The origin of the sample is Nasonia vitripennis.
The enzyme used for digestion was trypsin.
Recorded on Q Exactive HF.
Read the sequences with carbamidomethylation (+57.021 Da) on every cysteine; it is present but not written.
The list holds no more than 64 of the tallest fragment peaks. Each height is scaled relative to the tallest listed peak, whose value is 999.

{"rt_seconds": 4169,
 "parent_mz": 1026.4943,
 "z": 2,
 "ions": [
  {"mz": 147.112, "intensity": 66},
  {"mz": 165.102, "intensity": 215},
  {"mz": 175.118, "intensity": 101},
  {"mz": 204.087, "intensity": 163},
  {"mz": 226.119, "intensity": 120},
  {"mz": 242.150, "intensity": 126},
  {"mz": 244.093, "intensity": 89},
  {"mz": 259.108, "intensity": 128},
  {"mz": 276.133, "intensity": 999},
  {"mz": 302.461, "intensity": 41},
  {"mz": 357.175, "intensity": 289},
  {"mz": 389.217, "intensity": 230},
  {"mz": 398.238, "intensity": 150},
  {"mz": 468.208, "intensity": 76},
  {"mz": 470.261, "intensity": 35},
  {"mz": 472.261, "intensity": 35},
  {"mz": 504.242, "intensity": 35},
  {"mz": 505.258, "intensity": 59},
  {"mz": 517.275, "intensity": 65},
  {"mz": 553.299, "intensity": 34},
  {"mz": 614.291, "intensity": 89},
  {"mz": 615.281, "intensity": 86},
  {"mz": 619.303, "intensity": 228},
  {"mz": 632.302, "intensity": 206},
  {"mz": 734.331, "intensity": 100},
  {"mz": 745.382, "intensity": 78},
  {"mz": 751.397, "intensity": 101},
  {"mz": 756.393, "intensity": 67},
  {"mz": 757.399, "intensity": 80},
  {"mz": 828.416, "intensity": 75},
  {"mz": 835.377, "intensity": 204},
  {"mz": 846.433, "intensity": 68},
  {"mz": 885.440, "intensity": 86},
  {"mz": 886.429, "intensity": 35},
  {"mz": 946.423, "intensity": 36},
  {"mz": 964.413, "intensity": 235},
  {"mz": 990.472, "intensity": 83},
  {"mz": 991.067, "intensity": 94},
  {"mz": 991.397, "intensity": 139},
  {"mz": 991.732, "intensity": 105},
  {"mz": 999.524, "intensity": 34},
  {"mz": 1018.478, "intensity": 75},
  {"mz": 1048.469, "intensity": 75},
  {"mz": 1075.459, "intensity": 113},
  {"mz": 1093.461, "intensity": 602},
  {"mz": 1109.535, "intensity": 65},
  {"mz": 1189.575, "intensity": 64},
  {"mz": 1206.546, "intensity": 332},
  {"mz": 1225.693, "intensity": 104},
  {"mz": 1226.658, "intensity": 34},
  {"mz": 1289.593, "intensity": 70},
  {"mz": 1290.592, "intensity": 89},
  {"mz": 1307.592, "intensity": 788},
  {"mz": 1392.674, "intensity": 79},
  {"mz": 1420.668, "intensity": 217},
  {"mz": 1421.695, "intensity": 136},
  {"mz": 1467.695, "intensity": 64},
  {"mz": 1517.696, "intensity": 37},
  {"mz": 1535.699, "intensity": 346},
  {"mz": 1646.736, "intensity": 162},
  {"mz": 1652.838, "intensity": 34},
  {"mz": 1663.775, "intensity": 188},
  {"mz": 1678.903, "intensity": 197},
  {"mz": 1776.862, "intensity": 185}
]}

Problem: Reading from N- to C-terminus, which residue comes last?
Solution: Lysine, i.e. K.

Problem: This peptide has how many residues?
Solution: Length: 17 residues.

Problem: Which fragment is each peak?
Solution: y1 at 147.112; y4 at 505.258; y5 at 619.303; y6 at 734.331; y7 at 835.377; y8 at 964.413; y9 at 1093.461; y10 at 1206.546; y11 at 1307.592; y12 at 1420.668; y13 at 1535.699; y14 at 1663.775; b2 at 276.133; b3 at 389.217; b4 at 517.275; b5 at 632.302; b6 at 745.382; b7 at 846.433; y9-H2O at 1075.459; y11-H2O at 1289.593; y13-H2O at 1517.696; y14-NH3 at 1646.736; b2-NH3 at 259.108; b5-H2O at 614.291; b5-NH3 at 615.281; b7-H2O at 828.416; internal QI at 242.150; internal QD at 244.093; internal IQD at 357.175; internal IQDI at 470.261; y11-H2O iso1 at 1290.592

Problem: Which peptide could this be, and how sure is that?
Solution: {"FQIQDITIEETDNQETK": 0.99}

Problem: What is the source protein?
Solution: Spectrin beta chain (A0A7M7QIP2), residues 153 to 169; it is shared, with other genes numbering 8.

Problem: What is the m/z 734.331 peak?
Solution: The ion at m/z 734.331 is y6, corresponding to the last 6 residues (DNQETK), charge 1+.

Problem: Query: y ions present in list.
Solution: y1, y4, y5, y6, y7, y8, y9, y10, y11, y12, y13 and y14.

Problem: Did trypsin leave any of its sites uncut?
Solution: Missed sites: 0.